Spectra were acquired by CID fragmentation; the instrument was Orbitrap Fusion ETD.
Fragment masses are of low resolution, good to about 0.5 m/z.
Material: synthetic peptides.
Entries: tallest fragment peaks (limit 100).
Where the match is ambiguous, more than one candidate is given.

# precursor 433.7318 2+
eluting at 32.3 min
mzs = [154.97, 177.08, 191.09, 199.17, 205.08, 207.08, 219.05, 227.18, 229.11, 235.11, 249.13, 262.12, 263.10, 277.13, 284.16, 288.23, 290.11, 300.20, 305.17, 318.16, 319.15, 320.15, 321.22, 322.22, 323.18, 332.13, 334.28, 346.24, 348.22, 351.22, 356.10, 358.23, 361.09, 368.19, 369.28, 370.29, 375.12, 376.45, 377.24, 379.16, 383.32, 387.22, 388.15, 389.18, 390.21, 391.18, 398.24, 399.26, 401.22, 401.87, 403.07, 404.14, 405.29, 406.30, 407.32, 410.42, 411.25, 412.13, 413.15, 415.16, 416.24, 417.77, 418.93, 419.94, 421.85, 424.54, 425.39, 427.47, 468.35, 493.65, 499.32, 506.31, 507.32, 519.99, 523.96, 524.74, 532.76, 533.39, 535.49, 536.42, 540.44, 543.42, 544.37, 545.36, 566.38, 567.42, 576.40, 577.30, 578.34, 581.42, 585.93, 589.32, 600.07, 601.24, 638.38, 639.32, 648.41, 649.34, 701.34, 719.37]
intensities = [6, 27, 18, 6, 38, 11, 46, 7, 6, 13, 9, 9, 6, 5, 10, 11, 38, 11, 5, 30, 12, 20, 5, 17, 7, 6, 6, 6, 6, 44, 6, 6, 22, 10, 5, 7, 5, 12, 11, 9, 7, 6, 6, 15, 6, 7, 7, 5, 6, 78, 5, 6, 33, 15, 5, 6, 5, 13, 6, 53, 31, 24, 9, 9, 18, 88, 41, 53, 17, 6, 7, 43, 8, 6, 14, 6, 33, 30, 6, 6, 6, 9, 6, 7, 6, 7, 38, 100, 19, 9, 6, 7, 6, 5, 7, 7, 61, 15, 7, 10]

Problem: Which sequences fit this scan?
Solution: M[Oxidation]AAAALRF
Posterior probability: 0.99
Lower-ranked matches: n/a

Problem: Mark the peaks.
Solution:
577.30: y5
424.54: prec-H2O 2+
648.41: y6
219.05: b2
506.31: y4
290.11: b3
361.09: b4
578.34: y5 iso1
191.09: a2
322.22: y2
649.34: y6 iso1
719.37: y7
262.12: a3
507.32: y4 iso1
545.36: b6
701.34: b7
305.17: y2-NH3

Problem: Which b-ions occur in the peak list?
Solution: b2, b3, b4, b6 and b7.

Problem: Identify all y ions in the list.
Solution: y2, y4, y5, y6 and y7.

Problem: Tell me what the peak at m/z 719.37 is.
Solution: The ion y7 accounts for m/z 719.37: the last 7 residues (AAAALRF), charge 1+.